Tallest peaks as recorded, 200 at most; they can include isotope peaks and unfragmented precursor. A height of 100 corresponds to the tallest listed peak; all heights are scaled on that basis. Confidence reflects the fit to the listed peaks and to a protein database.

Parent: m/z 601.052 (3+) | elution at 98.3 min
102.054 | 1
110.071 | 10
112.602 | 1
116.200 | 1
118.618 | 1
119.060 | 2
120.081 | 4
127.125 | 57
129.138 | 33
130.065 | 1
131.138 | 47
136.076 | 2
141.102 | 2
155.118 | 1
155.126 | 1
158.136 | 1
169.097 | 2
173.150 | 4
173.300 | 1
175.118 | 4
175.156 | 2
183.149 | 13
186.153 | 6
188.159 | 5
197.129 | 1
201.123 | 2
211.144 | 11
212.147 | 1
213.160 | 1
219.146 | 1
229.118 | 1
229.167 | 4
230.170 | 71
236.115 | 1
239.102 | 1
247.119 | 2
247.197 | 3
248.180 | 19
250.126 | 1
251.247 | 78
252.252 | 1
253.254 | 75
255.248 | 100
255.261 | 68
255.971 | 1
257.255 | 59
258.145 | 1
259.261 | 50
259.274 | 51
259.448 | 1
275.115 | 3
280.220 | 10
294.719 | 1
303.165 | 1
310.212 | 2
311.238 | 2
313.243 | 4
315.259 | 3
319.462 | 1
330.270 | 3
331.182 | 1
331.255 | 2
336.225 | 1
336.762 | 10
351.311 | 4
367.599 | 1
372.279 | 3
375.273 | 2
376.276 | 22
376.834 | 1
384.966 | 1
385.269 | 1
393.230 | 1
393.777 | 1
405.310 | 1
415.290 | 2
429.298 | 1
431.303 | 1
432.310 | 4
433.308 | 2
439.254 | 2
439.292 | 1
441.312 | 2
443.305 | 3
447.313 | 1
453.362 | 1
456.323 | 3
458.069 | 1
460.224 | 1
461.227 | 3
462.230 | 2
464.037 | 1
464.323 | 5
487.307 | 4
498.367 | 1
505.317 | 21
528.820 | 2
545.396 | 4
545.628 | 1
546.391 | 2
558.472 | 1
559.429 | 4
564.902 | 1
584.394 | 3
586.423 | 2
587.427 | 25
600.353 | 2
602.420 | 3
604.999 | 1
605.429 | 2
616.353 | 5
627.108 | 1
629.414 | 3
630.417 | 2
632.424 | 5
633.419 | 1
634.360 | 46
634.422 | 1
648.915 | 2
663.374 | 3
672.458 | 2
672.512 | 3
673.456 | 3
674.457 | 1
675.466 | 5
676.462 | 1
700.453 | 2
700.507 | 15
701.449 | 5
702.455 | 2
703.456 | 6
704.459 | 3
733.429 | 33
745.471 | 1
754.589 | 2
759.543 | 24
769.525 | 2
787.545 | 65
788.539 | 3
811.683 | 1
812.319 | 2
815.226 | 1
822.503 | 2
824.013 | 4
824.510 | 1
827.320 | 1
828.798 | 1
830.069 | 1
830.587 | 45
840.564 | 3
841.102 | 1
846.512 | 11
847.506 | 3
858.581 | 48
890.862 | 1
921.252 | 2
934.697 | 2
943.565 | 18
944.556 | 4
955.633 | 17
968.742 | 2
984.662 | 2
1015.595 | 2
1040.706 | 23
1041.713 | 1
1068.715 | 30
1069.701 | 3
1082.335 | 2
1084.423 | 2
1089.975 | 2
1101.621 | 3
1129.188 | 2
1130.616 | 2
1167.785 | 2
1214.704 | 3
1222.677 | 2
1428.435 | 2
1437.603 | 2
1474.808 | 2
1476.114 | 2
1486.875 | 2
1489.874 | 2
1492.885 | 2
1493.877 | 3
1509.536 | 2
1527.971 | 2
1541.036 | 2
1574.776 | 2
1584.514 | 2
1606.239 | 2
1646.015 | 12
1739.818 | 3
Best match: (tmt)-K(tmt)LSAPLVEEK(tmt)
P(correct): 99%
Mods: a TMT 6/10/11-plex tag on the N-terminus, a TMT 6/10/11-plex tag on K1 and a TMT 6/10/11-plex tag on K10
Chemical formula: C74[13C]12H148N15[15N]3O22
Calculated monoisotopic mass: 1800.1329 Da
Matched intensity: 43%
Backbone bonds with an ion: 9 of 9
From protein: Niemann-Pick C1 protein (MGAL_10B056956, A0A8B6FCZ5)
Protein positions: 337-346
Taxon: Mytilus galloprovincialis
Precursor neutral mass: 1800.134 Da
Residues whose order the peaks leave open: none
Peak identities: 102.054 -> immonium E | 127.125 -> tag reporter | 129.138 -> tag reporter | 131.138 -> tag reporter | 230.170 -> whole tag | 310.212 -> int PLV | 376.276 -> y1 | 385.269 -> b3-H2O++ | 439.254 -> int PLVE | 487.307 -> y2-H2O | 505.317 -> y2 | 559.429 -> a1 | 584.394 -> b7++ | 587.427 -> b1 | 616.353 -> y3-H2O | 634.360 -> y3 | 648.915 -> b8++ | 672.512 -> a2 | 700.507 -> b2 | 733.429 -> y4 | 759.543 -> a3 | 787.545 -> b3 | 830.587 -> a4 | 840.564 -> b4-H2O | 846.512 -> y5 | 858.581 -> b4 | 943.565 -> y6 | 955.633 -> b5 | 1068.715 -> b6 | 1167.785 -> b7

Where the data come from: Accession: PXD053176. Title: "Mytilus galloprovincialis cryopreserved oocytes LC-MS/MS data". The sample comes from Mytilus galloprovincialis. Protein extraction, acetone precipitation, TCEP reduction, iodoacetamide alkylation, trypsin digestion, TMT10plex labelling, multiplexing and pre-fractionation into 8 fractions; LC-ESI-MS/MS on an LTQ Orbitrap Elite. The sample: material: oocytes; multiplexed conditions: seawater control, DMSO 1.5 M, ethylene glycol 1.5 M, each cryoprotectant with flash freezing or monitored slow freezing; fraction: 6. The proteins were cleaved with trypsin. Source instrument: LTQ Orbitrap Elite.